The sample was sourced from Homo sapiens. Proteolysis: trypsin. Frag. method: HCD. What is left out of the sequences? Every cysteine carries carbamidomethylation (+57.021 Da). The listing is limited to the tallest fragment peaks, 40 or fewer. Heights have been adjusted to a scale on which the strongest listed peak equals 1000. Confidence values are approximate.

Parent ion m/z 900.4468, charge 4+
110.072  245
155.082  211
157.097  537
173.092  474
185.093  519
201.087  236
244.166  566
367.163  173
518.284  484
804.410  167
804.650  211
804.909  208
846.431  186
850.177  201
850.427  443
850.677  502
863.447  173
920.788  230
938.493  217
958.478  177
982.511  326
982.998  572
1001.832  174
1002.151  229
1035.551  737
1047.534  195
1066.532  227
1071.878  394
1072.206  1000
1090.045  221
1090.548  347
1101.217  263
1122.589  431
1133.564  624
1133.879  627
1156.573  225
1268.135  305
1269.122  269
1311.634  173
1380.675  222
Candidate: EAPSPLMIHSPQMSQFQSLTHQSPPQQNVQPK with an M+1 precursor (0.90)
Elemental formula: C156H245N45O49S2
Share of listed intensity explained: 57%
Measured neutral mass: 3597.758 Da (M+1 peak)
Fragment assignments: 110.072 immonium H, 173.092 a(2), 201.087 b(2), 244.166 y(2), 367.163 b(4)-H2O, 518.284 y(9) 2+, 850.177 y(30) 4+, 850.427 y(30) 4+ 13C, 850.677 y(30) 4+ 13C2, 938.493 y(8), 958.478 b(9)-H2O, 982.511 y(17) 2+, 1001.832 y(26) 3+, 1035.551 y(9), 1071.878 y(28) 3+, 1072.206 y(28) 3+ 13C, 1090.045 y(19) 2+, 1090.548 y(19) 2+ 13C, 1122.589 y(10), 1268.135 y(22) 2+, 1311.634 y(23) 2+